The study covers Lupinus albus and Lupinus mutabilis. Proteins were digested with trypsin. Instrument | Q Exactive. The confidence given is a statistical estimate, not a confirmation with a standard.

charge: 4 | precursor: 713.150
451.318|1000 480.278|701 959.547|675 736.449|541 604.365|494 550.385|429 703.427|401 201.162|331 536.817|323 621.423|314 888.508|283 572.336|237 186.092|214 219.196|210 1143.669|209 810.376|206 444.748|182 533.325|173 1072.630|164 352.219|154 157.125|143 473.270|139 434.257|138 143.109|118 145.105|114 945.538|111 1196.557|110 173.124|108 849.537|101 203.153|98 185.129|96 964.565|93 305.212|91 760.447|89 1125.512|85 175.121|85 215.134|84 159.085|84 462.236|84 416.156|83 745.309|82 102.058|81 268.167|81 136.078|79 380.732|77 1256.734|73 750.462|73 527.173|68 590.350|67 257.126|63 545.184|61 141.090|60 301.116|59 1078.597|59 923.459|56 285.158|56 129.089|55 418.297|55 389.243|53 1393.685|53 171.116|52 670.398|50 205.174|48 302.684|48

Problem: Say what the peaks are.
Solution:
y1	451.318
y2	550.385
y3	621.423
y4	736.449
y5	849.537
y6	964.565
y7	1078.597
y10	1393.685
b1	434.257
b2	533.325
b3	604.365
b4	703.427
b5	760.447
b6	888.508
b7	959.547
b8	1072.630
b9	1143.669
b10	1256.734
internal-AI	185.129
internal-GQA	257.126
internal-VGQ	285.158
internal-DAN	301.116
cleaved tag	305.212

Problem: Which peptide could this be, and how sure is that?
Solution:
#1 [+304.2054]-EVAVGQAIAITVEDANDIDAVK[+304.2054] - 99%